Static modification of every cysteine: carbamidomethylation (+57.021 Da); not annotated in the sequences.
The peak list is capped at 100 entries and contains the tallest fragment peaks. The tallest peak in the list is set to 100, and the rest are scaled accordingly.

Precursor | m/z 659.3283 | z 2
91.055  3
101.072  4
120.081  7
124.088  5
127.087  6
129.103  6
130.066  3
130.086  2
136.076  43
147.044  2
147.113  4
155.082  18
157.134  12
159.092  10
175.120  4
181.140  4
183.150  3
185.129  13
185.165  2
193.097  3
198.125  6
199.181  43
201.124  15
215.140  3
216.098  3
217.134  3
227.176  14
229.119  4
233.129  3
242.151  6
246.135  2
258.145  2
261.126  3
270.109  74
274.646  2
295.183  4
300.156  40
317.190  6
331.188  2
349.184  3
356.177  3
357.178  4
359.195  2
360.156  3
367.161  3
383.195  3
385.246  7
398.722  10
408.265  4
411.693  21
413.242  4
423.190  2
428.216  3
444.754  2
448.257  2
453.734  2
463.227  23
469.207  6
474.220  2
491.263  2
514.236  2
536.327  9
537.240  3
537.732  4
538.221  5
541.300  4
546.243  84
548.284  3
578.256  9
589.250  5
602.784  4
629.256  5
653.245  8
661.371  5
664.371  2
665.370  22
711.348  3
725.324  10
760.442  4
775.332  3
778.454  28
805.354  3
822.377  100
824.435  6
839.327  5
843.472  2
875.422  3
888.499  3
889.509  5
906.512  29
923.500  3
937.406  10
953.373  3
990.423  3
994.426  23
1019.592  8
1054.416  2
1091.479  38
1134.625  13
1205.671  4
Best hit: ILPGDPFDNSSR
Assignment confidence: 99%
Alternatives: n/a
Elemental formula: C57H88N16O20
Theoretical neutral mass: 1316.6361 Da
Share of listed intensity explained: 53%
Backbone bonds with an ion: 10 of 11
Observed mass: 1316.642 Da
Order not fixed by the main ion series: none
Annotated peaks: 175.12 is y1; 349.18 is y3; 463.23 is y4; 578.26 is y5; 725.32 is y6; 822.38 is y7; 411.69 is y7^2+; 937.41 is y8; 469.21 is y8^2+; 994.43 is y9; 1091.48 is y10; 546.24 is y10^2+; 602.78 is y11^2+; 227.18 is b2; 805.35 is y7-17; 537.24 is y10-18^2+; 537.73 is y10-17^2+; 199.18 is a2; 127.09 is internal PG-28; 155.08 is internal PG; 270.11 is internal PGD; 360.16 is internal DPF; 367.16 is internal PGDP; 383.20 is internal LPGD; 629.26 is internal PGDPFD; 120.08 is F immonium

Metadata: Species sampled: Homo sapiens. Sample details: material: cultured cells; fraction: HILIC fraction 08. Dissociation method: HCD.